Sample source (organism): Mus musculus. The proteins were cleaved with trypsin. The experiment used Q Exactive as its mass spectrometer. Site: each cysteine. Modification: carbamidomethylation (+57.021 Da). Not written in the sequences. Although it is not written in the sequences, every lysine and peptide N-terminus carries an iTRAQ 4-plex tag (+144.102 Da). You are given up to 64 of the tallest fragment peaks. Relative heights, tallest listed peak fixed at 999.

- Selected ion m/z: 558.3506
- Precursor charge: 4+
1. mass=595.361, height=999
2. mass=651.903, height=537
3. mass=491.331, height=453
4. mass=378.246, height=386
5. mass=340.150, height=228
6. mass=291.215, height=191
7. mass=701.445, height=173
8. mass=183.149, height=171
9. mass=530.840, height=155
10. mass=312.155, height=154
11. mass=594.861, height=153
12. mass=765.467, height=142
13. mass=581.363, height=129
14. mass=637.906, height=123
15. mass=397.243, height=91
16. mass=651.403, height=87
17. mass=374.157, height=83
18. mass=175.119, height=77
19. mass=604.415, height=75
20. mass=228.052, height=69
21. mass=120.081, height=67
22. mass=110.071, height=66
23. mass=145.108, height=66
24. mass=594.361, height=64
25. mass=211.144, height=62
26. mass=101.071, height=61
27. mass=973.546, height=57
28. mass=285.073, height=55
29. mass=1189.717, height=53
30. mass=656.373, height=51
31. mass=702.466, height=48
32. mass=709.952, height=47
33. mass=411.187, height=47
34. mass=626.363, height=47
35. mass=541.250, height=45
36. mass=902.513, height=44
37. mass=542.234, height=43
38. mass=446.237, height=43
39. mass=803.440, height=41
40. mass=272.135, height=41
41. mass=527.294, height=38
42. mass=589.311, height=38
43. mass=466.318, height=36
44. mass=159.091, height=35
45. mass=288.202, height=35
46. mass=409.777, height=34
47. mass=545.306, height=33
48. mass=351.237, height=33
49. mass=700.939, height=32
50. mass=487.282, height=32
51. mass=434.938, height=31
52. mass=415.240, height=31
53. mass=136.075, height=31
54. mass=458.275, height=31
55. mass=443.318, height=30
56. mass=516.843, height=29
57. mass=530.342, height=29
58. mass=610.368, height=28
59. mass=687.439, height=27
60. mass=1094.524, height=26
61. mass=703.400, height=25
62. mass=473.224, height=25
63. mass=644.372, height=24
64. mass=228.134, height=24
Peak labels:
| m/z | ion |
|---|---|
| 291.215 | y1 |
| 378.246 | y2 |
| 491.331 | y3 |
| 604.415 | y4 |
| 351.237 | y5 2+ |
| 409.777 | b3 2+ |
| 466.318 | b4 2+ |
| 530.840 | b5 2+ |
| 1189.717 | b6 |
| 595.361 | b6 2+ |
| 397.243 | b6 3+ |
| 651.903 | b7 2+ |
| 434.938 | b7 3+ |
| 765.467 | b9 2+ |
| 183.149 | int(PI-CO) |
| 211.144 | int(PI) |
| 228.134 | int(VQ) |
| 644.372 | int(KELE) |
| 101.071 | Q immonium |
| 145.108 | whole tag |
Interpretation: KKELEEIVQPIISK
Assignment confidence: 99%
PTMs: only the fixed ones | Elemental formula: C91[13C]12H180N22[15N]4O27 | Calculated monoisotopic mass: 2229.3795 Da | Precursor mass error: -2.8 ppm | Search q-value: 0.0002 | Taxon: Mus musculus | Precursor neutral mass: 2229.373 Da